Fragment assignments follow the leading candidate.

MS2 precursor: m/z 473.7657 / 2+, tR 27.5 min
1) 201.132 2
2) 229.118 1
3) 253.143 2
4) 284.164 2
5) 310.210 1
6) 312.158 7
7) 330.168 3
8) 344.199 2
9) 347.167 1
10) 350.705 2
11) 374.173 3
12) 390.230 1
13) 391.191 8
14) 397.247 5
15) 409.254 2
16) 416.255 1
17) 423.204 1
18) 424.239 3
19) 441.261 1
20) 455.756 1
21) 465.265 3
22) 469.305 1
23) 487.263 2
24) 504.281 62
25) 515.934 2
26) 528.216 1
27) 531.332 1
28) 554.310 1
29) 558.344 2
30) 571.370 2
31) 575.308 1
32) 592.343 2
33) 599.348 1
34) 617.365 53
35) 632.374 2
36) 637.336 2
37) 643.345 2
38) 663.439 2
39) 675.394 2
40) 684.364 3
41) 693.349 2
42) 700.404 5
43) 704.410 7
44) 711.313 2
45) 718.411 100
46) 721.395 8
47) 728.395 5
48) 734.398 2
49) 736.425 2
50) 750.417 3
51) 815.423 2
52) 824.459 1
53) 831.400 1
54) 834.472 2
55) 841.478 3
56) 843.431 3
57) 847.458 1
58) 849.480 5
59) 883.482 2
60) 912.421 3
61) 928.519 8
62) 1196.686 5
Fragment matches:
391.191: y3
504.281: y4
617.365: y5
718.411: y6
416.255: y7++
229.118: b2
330.168: b3
374.173: y3-NH3
487.263: y4-NH3
599.348: y5-H2O
700.404: y6-H2O
350.705: y6-H2O++
312.158: b3-H2O
Peptide: DLTILTDR, fairly high, 95%
Modified residues: none | Calculated mass: 945.5131 Da | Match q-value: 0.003

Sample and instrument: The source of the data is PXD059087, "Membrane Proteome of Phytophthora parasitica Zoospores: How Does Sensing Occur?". Species: Phytophthora nicotianae. Sample conditions: material: zoospore flagella membrane fraction; time: zoospore stage; medium: V8 liquid medium, then 2% water agar for 7 days, zoospores released in water; extract: membrane-enriched (Mem-PER), SDS-PAGE gel band in-gel tryptic digest. The protease used was trypsin. The mass spectrometer was timsTOF Pro.